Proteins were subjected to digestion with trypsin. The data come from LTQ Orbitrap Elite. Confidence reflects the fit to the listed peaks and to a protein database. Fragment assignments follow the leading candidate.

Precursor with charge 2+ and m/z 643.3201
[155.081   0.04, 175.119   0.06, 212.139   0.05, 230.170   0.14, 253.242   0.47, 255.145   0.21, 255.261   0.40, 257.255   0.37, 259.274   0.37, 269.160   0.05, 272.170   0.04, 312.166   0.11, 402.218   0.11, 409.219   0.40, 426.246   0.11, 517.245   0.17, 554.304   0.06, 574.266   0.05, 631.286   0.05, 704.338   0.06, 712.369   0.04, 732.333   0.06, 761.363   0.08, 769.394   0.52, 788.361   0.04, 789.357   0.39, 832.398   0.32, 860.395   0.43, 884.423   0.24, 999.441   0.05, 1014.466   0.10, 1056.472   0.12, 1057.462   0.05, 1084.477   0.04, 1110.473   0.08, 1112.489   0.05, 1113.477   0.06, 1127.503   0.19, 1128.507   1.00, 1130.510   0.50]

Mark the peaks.
  175.119 y1 +R
  272.170 y2 +P
  426.246 y4 +PG
  554.304 y6 +GA
  712.369 y8 +GT
  769.394 y9 +G
  884.423 y10 +N(+0.98)
  999.441 y11 +D
  402.218 b2 +(+229.16)-GD
  517.245 b3 +N(+0.98)
  574.266 b4 +G
  631.286 b5 +G
  732.333 b6 +T
  789.357 b7 +G
  860.395 b8 +A
  1014.466 b10 +PG
  255.145 y2-17
  312.166 y3-17
  409.219 y4-17
  704.338 a6
  761.363 a7
  832.398 a8
  155.081 PG internal
  230.170 whole tag

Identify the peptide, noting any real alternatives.
(+229.16)-GDN(+0.98)GGTGAPGPR (very high)

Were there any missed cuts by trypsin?
The peptide contains none.

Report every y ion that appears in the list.
y1, y2, y4, y6, y8, y9, y10 and y11.

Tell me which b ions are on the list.
b2, b3, b4, b5, b6, b7, b8 and b10.